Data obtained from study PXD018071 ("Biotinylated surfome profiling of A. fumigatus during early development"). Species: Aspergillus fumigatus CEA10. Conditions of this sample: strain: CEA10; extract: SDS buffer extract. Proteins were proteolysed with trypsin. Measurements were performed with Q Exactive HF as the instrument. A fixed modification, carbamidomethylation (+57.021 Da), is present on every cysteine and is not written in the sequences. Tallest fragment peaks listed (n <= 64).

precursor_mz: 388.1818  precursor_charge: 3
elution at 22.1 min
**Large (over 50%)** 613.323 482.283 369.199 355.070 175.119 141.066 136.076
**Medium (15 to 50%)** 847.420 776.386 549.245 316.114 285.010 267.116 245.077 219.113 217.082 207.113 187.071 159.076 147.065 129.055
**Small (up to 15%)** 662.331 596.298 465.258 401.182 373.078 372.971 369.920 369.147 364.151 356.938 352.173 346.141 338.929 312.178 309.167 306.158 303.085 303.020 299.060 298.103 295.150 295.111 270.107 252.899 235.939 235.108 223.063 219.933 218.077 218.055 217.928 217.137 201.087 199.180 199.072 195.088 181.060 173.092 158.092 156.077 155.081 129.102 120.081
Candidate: ADEAYMIGHR (0.99)
PTMs: none
Calculated monoisotopic mass: 1161.5237 Da
Precursor mass error: -0.1 ppm
Matched intensity: 63%
Cleavages seen: 8 of 9
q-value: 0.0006
From protein: Pyruvate carboxylase (KXV57_001557, A0A8H4IDC9)
Neutral mass: 1161.524 Da
Stretches of unproven order: A1-D2
Fragment ions: imm. Y = 136.076; y1-NH3+ = 158.092; a2+ = 159.076; int. EA-CO = 173.092; y1+ = 175.119; b2+ = 187.071; int. GH = 195.088; int. EA = 201.087; int. AY-CO = 207.113; int. DE-CO = 217.082; int. AY = 235.108; int. DE = 245.077; int. YM-CO = 267.116; int. YM = 295.111; y2-NH3+ = 295.150; b3-H2O+ = 298.103; y2+ = 312.178; b3+ = 316.114; int. EAY-H2O = 346.141; y3-NH3+ = 352.173; int. EAY = 364.151; y3+ = 369.199; y4-NH3+ = 465.258; y4+ = 482.283; y5-NH3+ = 596.298; y5+ = 613.323; y6+ = 776.386; y7+ = 847.420